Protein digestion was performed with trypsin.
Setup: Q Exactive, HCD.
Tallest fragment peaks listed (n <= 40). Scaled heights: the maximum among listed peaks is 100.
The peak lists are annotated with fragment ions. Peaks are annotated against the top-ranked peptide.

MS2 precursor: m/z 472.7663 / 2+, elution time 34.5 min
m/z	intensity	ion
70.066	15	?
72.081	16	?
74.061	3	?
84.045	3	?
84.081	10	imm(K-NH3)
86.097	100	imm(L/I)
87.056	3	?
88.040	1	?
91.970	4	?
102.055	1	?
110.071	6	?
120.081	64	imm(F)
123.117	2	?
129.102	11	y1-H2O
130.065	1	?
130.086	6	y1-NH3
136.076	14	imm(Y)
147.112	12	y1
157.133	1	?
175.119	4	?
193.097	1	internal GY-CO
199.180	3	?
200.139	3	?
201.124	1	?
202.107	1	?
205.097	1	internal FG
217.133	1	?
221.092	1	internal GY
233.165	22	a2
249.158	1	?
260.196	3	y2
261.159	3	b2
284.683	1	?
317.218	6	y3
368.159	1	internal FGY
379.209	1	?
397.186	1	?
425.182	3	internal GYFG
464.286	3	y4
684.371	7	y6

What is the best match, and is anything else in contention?
LFGYFGLK
Probability correct: 98%

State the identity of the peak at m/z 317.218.
It is y3 at m/z 317.218: the last 3 residues (GLK), charge 1+.

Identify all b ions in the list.
b2.